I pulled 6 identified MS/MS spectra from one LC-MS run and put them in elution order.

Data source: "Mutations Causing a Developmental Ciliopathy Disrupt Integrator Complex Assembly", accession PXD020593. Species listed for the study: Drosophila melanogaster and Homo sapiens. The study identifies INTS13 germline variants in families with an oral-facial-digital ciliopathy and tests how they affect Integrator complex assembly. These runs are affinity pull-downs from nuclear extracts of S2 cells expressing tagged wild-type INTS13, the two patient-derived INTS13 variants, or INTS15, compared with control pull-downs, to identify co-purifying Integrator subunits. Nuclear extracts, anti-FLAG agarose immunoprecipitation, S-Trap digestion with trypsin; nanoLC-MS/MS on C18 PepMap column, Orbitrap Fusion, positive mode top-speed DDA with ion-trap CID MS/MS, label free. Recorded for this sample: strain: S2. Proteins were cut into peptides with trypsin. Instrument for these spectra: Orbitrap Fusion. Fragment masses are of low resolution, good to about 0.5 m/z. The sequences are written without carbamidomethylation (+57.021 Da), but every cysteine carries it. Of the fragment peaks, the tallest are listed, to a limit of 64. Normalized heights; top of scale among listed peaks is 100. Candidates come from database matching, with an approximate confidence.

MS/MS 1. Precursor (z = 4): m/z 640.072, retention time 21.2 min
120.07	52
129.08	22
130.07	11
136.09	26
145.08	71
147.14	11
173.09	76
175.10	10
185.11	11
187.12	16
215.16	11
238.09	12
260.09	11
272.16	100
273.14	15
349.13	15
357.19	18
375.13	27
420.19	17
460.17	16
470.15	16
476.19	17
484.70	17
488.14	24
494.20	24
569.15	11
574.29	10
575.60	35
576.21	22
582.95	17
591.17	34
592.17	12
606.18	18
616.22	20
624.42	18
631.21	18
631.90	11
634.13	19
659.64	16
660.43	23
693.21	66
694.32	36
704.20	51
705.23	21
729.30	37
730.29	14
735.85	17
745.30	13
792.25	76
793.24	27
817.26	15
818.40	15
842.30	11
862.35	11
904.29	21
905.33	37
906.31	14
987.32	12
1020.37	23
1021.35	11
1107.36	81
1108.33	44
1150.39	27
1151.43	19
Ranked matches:
- AVHVLHNSEYPASTFSIIDNGTGK | 90%
Protein match: Mediator of RNA polymerase II transcription subunit 20 (MED20, P91641)
Organism: Drosophila melanogaster
Marked peaks: y1 = 147.14; y5 = 476.19; y6 = 591.17; y7 = 704.20; y8 = 817.26; y9 = 904.29; b9 = 987.32; b9 2+ = 494.20; b10 = 1150.39; b10 2+ = 575.60; b11 2+ = 624.42; b12 2+ = 659.64; Imm-F = 120.07; Imm-Y = 136.09; y6 iso1 = 592.17; y7 iso1 = 705.23; b10 iso1 = 1151.43

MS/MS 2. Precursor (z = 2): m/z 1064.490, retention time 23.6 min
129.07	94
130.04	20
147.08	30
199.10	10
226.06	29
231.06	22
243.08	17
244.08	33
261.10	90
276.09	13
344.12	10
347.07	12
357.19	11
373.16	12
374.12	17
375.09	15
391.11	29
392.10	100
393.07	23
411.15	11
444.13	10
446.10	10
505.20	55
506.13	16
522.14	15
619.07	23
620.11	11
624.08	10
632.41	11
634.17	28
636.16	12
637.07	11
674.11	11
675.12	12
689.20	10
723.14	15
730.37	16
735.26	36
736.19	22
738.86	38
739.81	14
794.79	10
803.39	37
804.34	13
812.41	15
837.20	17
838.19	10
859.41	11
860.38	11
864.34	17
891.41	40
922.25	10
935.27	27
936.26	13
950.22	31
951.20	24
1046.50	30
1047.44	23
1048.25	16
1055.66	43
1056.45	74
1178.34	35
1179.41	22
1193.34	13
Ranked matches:
- KFDMNSNIDQAETEIMNK | 99%
Protein match: Uncharacterized protein, isoform D (Dmel\CG31974, M9PDQ9)
Organism: Drosophila melanogaster
Marked peaks: y1 = 147.08; y2 = 261.10; y3 = 392.10; y4 = 505.20; y5 = 634.17; y6 = 735.26; y7 = 864.34; y8 = 935.27; y10 = 1178.34; b2 = 276.09; b3 = 391.11; b4 = 522.14; b5 = 636.16; b6 = 723.14; b7 = 837.20; b8 = 950.22; b10 = 1193.34; b14 2+ = 812.41; y1-H2O = 129.07; y2-H2O = 243.08; b3-H2O = 373.16; b5-NH3 = 619.07; b3-NH3 or y3-H2O = 374.12; precursor-H2O 2+ = 1055.66; precursor-NH3 2+ = 1056.45; y3 iso1 = 393.07; y4 iso1 = 506.13; b5-NH3 iso1 = 620.11; y6 iso1 = 736.19; b7 iso1 = 838.19; y8 iso1 = 936.26; b8 iso1 = 951.20; y10 iso1 = 1179.41

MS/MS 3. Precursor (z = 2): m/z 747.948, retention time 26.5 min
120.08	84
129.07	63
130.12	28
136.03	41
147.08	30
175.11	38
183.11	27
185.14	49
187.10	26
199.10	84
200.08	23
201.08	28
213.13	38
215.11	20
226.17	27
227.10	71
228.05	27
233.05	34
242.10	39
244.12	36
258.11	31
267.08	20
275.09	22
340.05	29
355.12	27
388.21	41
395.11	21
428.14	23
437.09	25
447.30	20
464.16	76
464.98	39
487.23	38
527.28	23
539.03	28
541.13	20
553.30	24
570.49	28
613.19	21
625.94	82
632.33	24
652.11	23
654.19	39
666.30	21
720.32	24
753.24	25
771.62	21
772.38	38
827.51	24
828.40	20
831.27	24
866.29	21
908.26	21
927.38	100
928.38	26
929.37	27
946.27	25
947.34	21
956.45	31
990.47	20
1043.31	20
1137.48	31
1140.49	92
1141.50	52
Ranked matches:
- LLQPSQDLLVLQK | 99%
Marked peaks: y1 = 147.08; y2 = 275.09; y3 = 388.21; y4 = 487.23; y7 = 828.40; y8 = 956.45; y10 = 1140.49; b2 = 227.10; b3 = 355.12; y1-H2O = 129.07; b9-H2O = 990.47; a2 = 199.10; y10 iso1 = 1141.50

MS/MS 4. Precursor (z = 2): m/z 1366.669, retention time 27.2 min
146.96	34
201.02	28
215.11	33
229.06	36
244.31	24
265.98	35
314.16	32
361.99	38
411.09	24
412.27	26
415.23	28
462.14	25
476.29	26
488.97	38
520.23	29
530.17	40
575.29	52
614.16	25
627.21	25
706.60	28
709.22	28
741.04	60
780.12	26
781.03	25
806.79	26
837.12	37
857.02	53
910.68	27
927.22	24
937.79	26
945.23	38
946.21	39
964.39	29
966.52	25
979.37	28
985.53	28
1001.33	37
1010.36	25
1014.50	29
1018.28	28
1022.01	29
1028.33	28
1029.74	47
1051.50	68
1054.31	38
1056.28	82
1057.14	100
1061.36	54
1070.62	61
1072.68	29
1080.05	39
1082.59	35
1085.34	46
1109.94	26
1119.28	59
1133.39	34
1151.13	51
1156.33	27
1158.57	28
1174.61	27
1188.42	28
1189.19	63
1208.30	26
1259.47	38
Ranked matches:
- SILSDDCHQPTTSETEAATILTTIK | 90%
Protein match: Host cell factor (Hcf, Q9V4C8)
Organism: Drosophila melanogaster
Marked peaks: y1 = 146.96; y4 = 462.14; y5 = 575.29; y19 2+ = 1051.50; b2 = 201.02; b3 = 314.16; b9 = 1056.28; a9 = 1028.33

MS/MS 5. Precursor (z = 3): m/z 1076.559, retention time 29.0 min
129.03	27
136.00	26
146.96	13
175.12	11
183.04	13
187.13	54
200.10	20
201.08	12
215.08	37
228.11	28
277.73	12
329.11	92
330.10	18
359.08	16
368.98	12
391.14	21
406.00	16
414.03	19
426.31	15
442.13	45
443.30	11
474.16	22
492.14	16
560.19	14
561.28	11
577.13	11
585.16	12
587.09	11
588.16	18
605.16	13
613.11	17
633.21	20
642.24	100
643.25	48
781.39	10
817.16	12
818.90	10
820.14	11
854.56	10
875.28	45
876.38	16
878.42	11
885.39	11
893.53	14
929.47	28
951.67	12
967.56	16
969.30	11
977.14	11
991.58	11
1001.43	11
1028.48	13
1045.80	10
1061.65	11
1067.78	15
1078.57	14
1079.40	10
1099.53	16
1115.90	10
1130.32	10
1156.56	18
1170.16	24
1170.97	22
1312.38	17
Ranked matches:
- TINLYPLTNYTFGTKEPLFEKDPSVPSR | 99%
Protein match: Cleavage and polyadenylation specificity factor subunit 5 (Cpsf5, Q0E8G6)
Organism: Drosophila melanogaster
Marked peaks: y1 = 175.12; y3 = 359.08; y6 = 642.24; y8 = 885.39; y17 2+ = 967.56; y19 2+ = 1099.53; y20 2+ = 1156.56; y23 2+ = 1312.38; y23 3+ = 875.28; b2 = 215.08; b3 = 329.11; b4 = 442.13; b5 = 605.16; a2 = 187.13; b16 2+ or y24 3+ = 929.47; Imm-Y = 136.00; b4 iso1 = 443.30; y6 iso1 = 643.25

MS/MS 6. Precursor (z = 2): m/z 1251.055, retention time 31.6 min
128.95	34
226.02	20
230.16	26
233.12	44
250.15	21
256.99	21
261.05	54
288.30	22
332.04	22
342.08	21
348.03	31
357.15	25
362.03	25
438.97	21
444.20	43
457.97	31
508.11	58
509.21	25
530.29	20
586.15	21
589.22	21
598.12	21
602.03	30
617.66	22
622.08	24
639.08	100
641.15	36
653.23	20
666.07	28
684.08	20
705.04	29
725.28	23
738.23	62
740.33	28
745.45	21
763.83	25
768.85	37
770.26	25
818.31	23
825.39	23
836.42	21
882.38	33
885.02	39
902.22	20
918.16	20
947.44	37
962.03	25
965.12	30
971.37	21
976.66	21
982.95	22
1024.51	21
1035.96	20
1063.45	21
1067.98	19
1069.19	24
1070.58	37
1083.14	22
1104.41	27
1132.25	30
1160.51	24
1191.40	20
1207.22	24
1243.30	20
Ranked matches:
- YPTNCGESALSNLENIVMCSNK | 90%
Protein match: RE62284p (Ced-12, Q8MS15)
Organism: Drosophila melanogaster
Marked peaks: y3 = 348.03; y4 = 508.11; y5 = 639.08; y6 = 738.23; y19 2+ = 1070.58; b3 = 362.03; y1-H2O = 128.95; a2 = 233.12; y2 or b2 = 261.05; y4 iso1 = 509.21